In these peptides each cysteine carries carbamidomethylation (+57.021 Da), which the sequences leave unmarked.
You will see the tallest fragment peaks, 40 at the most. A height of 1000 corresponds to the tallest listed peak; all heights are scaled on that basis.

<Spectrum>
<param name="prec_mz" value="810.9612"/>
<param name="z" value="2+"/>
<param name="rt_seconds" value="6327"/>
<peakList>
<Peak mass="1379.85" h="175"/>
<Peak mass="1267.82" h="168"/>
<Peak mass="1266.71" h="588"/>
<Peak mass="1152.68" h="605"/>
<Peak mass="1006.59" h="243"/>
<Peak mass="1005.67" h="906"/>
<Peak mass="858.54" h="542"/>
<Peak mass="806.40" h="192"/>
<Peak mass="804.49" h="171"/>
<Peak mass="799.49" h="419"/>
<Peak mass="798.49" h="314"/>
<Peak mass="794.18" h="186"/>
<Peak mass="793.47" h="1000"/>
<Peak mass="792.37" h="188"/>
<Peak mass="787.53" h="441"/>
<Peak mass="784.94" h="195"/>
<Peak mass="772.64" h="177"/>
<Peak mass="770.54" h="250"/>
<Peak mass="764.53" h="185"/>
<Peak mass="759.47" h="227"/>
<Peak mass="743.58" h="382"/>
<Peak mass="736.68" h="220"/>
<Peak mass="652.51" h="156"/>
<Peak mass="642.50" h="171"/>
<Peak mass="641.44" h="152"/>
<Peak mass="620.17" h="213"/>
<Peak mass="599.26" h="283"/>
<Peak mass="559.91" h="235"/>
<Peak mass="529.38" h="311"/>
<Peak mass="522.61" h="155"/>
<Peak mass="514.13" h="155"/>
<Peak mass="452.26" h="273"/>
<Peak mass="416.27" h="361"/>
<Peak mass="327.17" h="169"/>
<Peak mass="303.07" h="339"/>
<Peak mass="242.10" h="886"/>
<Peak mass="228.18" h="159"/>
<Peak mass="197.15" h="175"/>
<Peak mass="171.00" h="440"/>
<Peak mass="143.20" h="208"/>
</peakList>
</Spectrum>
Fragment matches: {"a2+": 143.20, "b2+": 171.00, "b3+": 242.10, "y3+": 303.07, "a4+": 327.17, "y4+": 416.27, "b5-NH3+": 452.26, "y5+": 529.38, "b6-NH3+": 599.26, "y6+": 642.50, "y7+": 743.58, "y8+": 858.54, "y9+": 1005.67, "y9+ iso1": 1006.59, "y10+": 1152.68, "y11+": 1266.71, "y11+ iso1": 1267.82, "y12+": 1379.85}
Best match: VAALNFFDTLIIAGR
Estimated probability: 99%
Other possibilities: nothing close
Modified residues: none
Chemical formula: C76H121N19O20
Theoretical neutral mass: 1619.9035 Da
Intensity explained: 56%
Neutral mass: 1619.908 Da
Stretches of unproven order: V1-A2, A13-R15

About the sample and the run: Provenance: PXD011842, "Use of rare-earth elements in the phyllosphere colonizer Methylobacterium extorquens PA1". Organism of origin: Methylorubrum extorquens PA1. The protease used was trypsin. Instrument used: Orbitrap Fusion. Fragmentation used: HCD. Low-resolution MS/MS; allow 0.5 m/z on fragment masses.